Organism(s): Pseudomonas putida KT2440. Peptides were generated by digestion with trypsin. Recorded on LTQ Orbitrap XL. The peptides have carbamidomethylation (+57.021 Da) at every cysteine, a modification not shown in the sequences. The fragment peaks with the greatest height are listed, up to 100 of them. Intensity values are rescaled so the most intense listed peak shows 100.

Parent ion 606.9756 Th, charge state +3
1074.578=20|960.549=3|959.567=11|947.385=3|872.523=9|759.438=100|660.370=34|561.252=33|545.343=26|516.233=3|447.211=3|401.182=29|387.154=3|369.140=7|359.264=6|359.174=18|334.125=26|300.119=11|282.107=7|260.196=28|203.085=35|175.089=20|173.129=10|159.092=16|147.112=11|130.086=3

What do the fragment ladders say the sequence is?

Neutral mass 1817.905 Da (precursor m/z 606.9756, 3+).

y series, read from the C-terminus, beginning at water plus a proton (19.018):
y1 147.112: +128.094 = K
y2 260.196: +113.084 = L/I
y3 359.264: +99.068 = V
y4 545.343: +186.079 = W
y5 660.370: +115.027 = D
y6 759.438: +99.068 = V
y7 872.523: +113.085 = L/I
y9 1074.578: +202.055 = a gap, perhaps D + S
Beyond the last y ion, up to the whole peptide (MH+): 744.33 = a gap (residues unknown)

Starting from a proton (1.007), the b series reads from the N-terminus:
b2 203.085: +202.078 = a gap, perhaps A + M, or D + S, or T + T
b3 334.125: +131.040 = M
b4 447.211: +113.086 = L/I
b5 561.252: +114.041 = N

From b 561.252, y 1074.578 and the neutral mass: 184.09 = a gap, perhaps P + S

That gives (202.078 Da)MLN(184.09 Da)(202.055 Da)LVDWVLK; these steps do not settle the rest. Read L as L or I.

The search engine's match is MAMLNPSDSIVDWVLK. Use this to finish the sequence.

MA weighs 202.078, for the gap of 202.078.
PS weighs 184.085, for the gap of 184.09.
DS weighs 202.059, for the gap of 202.055.
Its calculated mass is 1817.906 Da, and the precursor gives 1817.905.

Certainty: 99%
Peak labels:
| m/z | ion |
|---|---|
| 147.112 | y1 |
| 260.196 | y2 |
| 359.264 | y3 |
| 545.343 | y4 |
| 660.370 | y5 |
| 759.438 | y6 |
| 872.523 | y7 |
| 1074.578 | y9 |
| 203.085 | b2 |
| 334.125 | b3 |
| 447.211 | b4 |
| 561.252 | b5 |
| 130.086 | y1-NH3 |
| 175.089 | a2 |
| 282.107 | int(PSD-H2O) |
| 300.119 | int(PSD) |
| 359.174 | int(MLN) |
| 401.182 | int(VDW) |
| 159.092 | W immonium |